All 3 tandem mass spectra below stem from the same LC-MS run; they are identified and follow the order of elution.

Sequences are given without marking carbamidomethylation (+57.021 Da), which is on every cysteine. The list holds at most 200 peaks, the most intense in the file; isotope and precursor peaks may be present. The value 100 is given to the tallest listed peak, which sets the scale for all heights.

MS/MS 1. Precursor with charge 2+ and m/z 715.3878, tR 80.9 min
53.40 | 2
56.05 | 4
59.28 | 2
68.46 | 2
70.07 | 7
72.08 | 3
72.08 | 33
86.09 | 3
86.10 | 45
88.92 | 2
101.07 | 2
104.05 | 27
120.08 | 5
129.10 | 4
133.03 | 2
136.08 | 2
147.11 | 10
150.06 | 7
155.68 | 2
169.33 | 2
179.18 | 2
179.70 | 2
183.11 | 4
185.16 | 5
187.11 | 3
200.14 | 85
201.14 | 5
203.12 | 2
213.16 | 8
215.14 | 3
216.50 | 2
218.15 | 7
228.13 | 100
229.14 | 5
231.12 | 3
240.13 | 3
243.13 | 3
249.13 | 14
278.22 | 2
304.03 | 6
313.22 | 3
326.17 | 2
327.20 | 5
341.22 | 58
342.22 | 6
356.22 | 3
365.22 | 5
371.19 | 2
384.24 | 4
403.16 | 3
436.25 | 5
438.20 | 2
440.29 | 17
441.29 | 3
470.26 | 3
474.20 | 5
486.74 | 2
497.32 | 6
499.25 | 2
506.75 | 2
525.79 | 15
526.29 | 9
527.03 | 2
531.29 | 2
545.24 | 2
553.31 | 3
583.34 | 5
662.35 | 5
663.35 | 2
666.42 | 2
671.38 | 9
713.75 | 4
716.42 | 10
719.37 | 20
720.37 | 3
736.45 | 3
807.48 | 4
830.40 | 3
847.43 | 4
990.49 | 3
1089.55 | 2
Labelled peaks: imm(P) = 70.07; imm(V) = 72.08; imm(L/I) = 86.10; imm(Q) = 101.07; imm(F) = 120.08; y1-H2O+ = 129.10; y1+ = 147.11; internal-IV-CO = 185.16; a2+ = 200.14; a2+ iso1 = 201.14; internal-IV = 213.16; internal-VE[+14.0157]-CO = 215.14; y2+ = 218.15; b2+ = 228.13; b2+ iso1 = 229.14; internal-VE[+14.0157] = 243.13; a3+ = 313.22; b3+ = 341.22; b3+ iso1 = 342.22; internal-IVE[+14.0157] = 356.22; y3+ = 365.22; internal-VE[+14.0157]Q = 371.19; y4+ = 436.25; b4+ = 440.29; b4+ iso1 = 441.29; y9-H2O++ = 486.74; b5+ = 583.34; y6+ = 662.35; y6+ iso1 = 663.35; y7+ = 719.37; y7+ iso1 = 720.37; y8-NH3+ = 830.40; y8+ = 847.43; y9+ = 990.49; y10+ = 1089.55
Proposed peptide: NIIVE[+14.0157]QGPEAFAK
Conf.: 0.90
Calculated monoisotopic mass: 1428.7613 Da
Bonds covered: 10 of 12
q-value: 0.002
Protein's organism: Cryptococcus neoformans

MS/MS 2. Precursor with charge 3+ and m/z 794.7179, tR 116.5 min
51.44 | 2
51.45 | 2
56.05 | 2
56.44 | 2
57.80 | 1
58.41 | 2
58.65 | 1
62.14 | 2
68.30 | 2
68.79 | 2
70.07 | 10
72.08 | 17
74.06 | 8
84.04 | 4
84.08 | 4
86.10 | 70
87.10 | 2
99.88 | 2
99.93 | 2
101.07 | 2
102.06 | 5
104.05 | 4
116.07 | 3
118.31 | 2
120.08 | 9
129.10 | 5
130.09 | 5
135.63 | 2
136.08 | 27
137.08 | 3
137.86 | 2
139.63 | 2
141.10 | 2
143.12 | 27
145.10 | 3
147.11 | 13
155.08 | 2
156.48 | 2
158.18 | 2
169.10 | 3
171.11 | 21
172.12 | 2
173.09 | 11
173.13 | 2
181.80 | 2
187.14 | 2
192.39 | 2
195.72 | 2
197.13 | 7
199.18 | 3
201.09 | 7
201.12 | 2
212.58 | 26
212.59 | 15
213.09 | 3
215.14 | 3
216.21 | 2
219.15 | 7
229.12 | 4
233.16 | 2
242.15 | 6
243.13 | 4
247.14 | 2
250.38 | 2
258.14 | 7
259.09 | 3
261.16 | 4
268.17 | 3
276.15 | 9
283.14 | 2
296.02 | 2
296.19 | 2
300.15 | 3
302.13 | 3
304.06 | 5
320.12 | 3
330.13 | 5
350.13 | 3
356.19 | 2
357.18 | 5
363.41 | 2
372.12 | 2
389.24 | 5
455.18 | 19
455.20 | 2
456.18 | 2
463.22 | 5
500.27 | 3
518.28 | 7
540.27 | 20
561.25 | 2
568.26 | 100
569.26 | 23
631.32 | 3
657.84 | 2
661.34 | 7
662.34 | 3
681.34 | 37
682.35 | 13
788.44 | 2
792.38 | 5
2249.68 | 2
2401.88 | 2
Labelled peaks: imm(P) = 70.07; imm(V) = 72.08; y1++ = 74.06; imm(E-H2O) = 84.04; imm(K-NH3) = 84.08; imm(L/I) = 86.10; imm(L/I) iso1 = 87.10; imm(E) = 102.06; imm(M) = 104.05; y1-H2O+ = 129.10; y1-NH3+ = 130.09; a2+ = 143.12; y1+ = 147.11; b2+ = 171.11; b2+ iso1 = 172.12; b3+ = 242.15; y2-H2O+ = 258.14; y2+ = 276.15; internal-LAD = 300.15; internal-TAE = 302.13; internal-AEE = 330.13; b4+ = 357.18; y3+ = 389.24; y4-H2O+ = 500.27; y4+ = 518.28; y9++ = 561.25; b12++ = 631.32; b13-H2O++ = 657.84; y5+ = 661.34; y5+ iso1 = 662.34; y6+ = 792.38
Proposed peptide: GLADVEHLPDLTAEEME[+14.0157]EIEK
Conf.: 0.90
Calculated monoisotopic mass: 2381.1308 Da
Bonds covered: 10 of 20
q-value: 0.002
Protein's organism: Cryptococcus neoformans

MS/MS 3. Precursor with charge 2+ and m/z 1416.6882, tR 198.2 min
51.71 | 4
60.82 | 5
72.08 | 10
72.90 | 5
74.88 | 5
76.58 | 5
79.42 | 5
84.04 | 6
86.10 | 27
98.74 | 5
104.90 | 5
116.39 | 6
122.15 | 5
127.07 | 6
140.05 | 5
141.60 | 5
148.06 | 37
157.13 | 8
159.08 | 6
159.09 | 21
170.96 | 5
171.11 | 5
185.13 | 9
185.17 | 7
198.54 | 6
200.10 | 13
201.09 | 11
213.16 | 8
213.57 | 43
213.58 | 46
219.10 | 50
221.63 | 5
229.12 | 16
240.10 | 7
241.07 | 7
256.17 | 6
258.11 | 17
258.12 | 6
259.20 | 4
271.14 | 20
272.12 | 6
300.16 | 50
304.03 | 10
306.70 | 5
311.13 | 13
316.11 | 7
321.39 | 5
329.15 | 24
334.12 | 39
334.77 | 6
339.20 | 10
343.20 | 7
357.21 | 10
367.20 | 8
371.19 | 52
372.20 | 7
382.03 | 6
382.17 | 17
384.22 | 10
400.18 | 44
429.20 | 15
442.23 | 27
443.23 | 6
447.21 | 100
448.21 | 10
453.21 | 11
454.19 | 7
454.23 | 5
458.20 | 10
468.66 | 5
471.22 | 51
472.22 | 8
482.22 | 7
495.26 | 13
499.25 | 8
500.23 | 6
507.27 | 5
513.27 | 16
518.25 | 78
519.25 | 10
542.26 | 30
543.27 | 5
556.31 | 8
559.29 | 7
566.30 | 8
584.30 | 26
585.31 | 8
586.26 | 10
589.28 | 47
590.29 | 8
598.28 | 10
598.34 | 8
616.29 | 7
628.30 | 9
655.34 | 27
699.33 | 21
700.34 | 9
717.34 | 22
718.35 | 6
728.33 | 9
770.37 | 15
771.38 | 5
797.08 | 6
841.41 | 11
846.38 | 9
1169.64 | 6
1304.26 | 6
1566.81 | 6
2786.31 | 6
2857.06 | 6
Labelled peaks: imm(V) = 72.08; imm(E-H2O) = 84.04; imm(L/I) = 86.10; y1+ = 148.06; imm(W) = 159.09; a2+ = 185.17; y2-H2O+ = 201.09; b2+ = 213.16; y2+ = 219.10; internal-AAI = 256.17; internal-QAA = 271.14; internal-AAE = 272.12; internal-AID = 300.16; internal-AEQ-H2O = 311.13; y3-H2O+ = 316.11; internal-AEQ = 329.15; y3+ = 334.12; b4-H2O+ = 339.20; b4+ = 357.21; internal-AAID = 371.19; internal-AAID iso1 = 372.20; internal-QAAI = 384.22; internal-AAEQ = 400.18; y4-H2O+ = 429.20; y4+ = 447.21; y4+ iso1 = 448.21; b5-NH3+ = 454.23; internal-WAAE = 458.20; y5-H2O+ = 500.23; y5+ = 518.25; y5+ iso1 = 519.25; y6+ = 589.28; y6+ iso1 = 590.29; b7-NH3+ = 598.28; y7-H2O+ = 699.33; y7-H2O+ iso1 = 700.34; y7+ = 717.34; y7+ iso1 = 718.35; y8+ = 846.38
Proposed peptide: VLGSNGSGTMSDVIAGVLWAAEQAAIDAE
Conf.: 0.90
Calculated monoisotopic mass: 2831.3647 Da
Bonds covered: 10 of 28
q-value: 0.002
Protein's organism: Cryptococcus neoformans

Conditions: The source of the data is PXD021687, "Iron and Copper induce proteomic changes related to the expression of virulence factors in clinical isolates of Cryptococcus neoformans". Organism: Cryptococcus neoformans VNI. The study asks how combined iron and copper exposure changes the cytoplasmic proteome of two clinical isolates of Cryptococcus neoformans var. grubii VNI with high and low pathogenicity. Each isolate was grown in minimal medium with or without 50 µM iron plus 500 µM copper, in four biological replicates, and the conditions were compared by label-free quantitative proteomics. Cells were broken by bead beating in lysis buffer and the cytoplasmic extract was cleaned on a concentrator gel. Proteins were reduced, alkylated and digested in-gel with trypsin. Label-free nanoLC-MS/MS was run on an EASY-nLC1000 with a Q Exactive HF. Recorded for this sample: strain: clinical isolate 2807 (VNI); material: cytoplasmic protein extract of yeast cells; medium: minimal medium. Peptides were generated by digestion with trypsin. Mass spectrometer: Q Exactive HF.